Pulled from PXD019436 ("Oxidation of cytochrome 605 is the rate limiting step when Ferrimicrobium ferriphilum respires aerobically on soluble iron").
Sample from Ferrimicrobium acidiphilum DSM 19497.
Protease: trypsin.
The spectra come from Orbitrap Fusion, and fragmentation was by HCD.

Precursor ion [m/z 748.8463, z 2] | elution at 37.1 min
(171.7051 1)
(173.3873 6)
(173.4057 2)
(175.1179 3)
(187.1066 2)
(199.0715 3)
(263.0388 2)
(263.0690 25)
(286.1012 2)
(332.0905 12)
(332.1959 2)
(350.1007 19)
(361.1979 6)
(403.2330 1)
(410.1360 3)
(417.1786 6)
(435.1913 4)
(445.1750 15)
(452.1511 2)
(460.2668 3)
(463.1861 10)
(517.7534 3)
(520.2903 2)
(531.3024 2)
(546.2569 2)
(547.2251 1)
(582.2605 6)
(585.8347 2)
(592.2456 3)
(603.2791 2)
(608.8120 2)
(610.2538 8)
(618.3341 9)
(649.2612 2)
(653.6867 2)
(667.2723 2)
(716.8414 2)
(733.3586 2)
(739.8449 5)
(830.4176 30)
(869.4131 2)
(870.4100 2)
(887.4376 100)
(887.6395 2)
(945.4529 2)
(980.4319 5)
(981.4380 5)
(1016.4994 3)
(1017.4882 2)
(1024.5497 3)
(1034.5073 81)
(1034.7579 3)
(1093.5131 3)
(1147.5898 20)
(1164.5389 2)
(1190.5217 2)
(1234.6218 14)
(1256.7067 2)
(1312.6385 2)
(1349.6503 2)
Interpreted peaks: 887.4376 -> y8+; 1034.5073 -> y9+; 830.4176 -> y7+; 263.0690 -> b2+; 1147.5898 -> y10+; 350.1007 -> b3+; 445.1750 -> b4-H2O+; 1234.6218 -> y11+; 332.0905 -> b3-H2O+; 463.1861 -> b4+; 618.3341 -> y5+; 610.2538 -> b5+; 417.1786 -> int(FGPD); 582.2605 -> a5+; 361.1979 -> y2+; 739.8449 -> p-H2O++; 435.1913 -> a4+; 592.2456 -> b5-H2O+; 1016.4994 -> y9-H2O+; 175.1179 -> y1+; 199.0715 -> b2-CH4SO+; 517.7534 -> y9++; 460.2668 -> y3+; 870.4100 -> y8-NH3+; 649.2612 -> b6-H2O+; 1349.6503 -> y12+; 667.2723 -> b6+; 546.2569 -> b5-CH4SO+; 733.3586 -> y6+; 608.8120 -> y11-H2O++; 1017.4882 -> y9-NH3+; 716.8414 -> p-CH4SO++; 603.2791 -> b6-CH4SO+; 531.3024 -> y4+; 286.1012 -> b3-CH4SO+
Ranking:
1. M[Oxidation]DSLFGPDSAVWR (confidence 99%)
Modified residues: oxidation on M1
Elemental formula: C66H97N17O21S
Calculated monoisotopic mass: 1495.6766 Da
Bond coverage: 12 of 12
Protein: ER-bound oxygenase mpaB/mpaB'/Rubber oxygenase catalytic domain-containing protein (FEAC_25090, A0A0D8FU16)
Organism: Ferrimicrobium acidiphilum
Observed mass: 1495.678 Da
Order taken from the database: none
Probably mixed in: ALFALSEEDPTFR (2+), giving 332.1959 -> b3+; 403.2330 -> b4+; 520.2903 -> y4+; 980.4319 -> y8+; 1093.5131 -> y9+